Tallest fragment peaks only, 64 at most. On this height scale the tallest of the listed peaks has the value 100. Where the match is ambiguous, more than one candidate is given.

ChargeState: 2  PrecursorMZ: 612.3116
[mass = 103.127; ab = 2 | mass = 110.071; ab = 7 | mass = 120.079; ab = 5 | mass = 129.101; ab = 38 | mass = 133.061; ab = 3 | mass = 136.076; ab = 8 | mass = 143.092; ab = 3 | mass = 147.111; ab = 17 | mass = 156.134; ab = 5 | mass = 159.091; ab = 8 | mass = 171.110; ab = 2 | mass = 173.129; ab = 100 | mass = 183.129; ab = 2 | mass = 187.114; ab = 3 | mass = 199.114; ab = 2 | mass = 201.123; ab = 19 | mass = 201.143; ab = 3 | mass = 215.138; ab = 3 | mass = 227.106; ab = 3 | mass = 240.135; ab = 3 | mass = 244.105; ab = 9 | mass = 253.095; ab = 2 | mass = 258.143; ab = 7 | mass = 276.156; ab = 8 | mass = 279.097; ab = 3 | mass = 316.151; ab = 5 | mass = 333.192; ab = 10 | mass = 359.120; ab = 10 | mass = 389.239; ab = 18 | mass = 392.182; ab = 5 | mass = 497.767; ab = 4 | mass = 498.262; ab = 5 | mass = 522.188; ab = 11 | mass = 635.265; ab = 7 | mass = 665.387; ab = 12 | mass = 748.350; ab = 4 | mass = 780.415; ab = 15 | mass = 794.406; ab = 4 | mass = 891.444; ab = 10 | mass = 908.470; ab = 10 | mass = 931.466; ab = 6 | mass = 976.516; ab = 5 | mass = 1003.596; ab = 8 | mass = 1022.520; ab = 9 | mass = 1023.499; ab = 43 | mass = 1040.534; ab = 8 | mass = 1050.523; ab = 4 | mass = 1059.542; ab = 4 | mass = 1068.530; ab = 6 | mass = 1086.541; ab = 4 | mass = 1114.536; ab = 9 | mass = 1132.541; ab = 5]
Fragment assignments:
| m/z | ion |
|---|---|
| 147.11 | y1 +K |
| 276.16 | y2 +E |
| 389.24 | y3 +L |
| 665.39 | y5 +YI |
| 780.42 | y6 +D |
| 908.47 | y7 +Q |
| 1023.50 | y8 +D |
| 201.12 | b2 +SL |
| 316.15 | b3 +D |
| 129.10 | y1-H2O |
| 258.14 | y2-H2O |
| 891.44 | y7-NH3 |
| 173.13 | a2 |
| 279.10 | DY internal |
| 359.12 | DQD internal |
| 392.18 | DYI internal |
| 136.08 | imm(Y) |
Possible peptides:
1) SLDQDYILEK (0.99)
Modifications: none | Elemental formula: C54H86N12O20 | Theoretical neutral mass: 1222.6081 Da | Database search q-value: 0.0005 | Precursor neutral mass: 1222.609 Da | Residues the ladder does not order: S1-L2, Y6-I7

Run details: Enzyme used for proteolysis: trypsin.